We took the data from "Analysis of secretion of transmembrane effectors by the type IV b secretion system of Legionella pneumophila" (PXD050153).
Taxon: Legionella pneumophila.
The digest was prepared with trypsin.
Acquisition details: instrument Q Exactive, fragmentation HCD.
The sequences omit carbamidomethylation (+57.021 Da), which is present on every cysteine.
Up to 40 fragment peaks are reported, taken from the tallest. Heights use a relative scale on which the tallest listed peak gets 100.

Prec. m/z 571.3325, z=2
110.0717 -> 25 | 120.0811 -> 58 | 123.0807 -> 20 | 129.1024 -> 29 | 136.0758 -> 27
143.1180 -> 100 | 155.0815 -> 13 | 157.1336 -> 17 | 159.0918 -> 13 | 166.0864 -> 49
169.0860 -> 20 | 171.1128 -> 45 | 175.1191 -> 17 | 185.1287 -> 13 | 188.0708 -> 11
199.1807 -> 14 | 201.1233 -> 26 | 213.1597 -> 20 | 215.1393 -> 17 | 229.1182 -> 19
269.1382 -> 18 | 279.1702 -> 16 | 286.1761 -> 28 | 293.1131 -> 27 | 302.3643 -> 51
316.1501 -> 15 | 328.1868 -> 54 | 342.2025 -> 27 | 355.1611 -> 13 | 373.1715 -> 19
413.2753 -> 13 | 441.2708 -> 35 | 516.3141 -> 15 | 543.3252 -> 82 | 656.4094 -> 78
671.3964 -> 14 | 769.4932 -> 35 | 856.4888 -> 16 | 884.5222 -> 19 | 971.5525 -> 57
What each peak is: 286.1761: y3+, 543.3252: y5+, 656.4094: y6+, 769.4932: y7+, 884.5222: y8+, 971.5525: y9+, 171.1128: b2+, 373.1715: b4+, 856.4888: b8+, 355.1611: b4-H2O+, 143.1180: a2+, 155.0815: internal PG, 201.1233: internal IS, 215.1393: internal IT, 229.1182: internal DL, 316.1501: internal ISD, 342.2025: internal DLI
Peptide matches:
#1 GISDLITRPGL (99%)
Modifications: none
Molecular formula: C50H88N14O16
Matched intensity: 51%
Bonds covered: 6 of 10
Organism: Legionella pneumophila
Measured neutral mass: 1140.650 Da
Order not fixed by the main ion series: G1-I2, T7-R8, P9-L11